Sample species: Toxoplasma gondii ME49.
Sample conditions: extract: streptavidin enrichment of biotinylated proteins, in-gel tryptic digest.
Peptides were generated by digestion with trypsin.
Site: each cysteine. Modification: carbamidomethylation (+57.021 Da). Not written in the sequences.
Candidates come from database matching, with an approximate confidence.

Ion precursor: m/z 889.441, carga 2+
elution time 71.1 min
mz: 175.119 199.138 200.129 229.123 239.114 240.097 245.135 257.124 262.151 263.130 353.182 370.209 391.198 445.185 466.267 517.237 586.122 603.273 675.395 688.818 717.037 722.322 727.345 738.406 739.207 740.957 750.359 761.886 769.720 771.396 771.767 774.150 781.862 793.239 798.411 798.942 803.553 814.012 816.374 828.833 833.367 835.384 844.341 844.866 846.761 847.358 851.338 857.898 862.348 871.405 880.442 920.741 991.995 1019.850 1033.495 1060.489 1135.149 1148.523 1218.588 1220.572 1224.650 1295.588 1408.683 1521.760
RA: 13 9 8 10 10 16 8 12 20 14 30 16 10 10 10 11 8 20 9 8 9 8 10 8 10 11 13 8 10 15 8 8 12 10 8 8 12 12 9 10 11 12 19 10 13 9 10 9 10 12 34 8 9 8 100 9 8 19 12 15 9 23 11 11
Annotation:
175.12 → y1
262.15 → y2
603.27 → y5
1033.50 → y9
1148.52 → y10
1295.59 → y11
1408.68 → y12
1521.76 → y13
257.12 → b2
370.21 → b3
239.11 → b2-H2O
240.10 → b2-NH3
353.18 → b3-NH3
466.27 → b4-NH3
880.44 → parent-H2O 2+
Candidate peptides: {"QQLLFDPSVFPEDSR": "99%"}
Modified residues: none
Monoisotopic mass: 1776.8683 Da
Cleavages seen: 8 of 14
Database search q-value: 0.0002
Source protein: Uncharacterized protein (TGME49_258090, S8GBZ2)
Organism: Toxoplasma gondii
Neutral mass: 1776.867 Da
Residues whose order the peaks leave open: P7-F10, P11-D13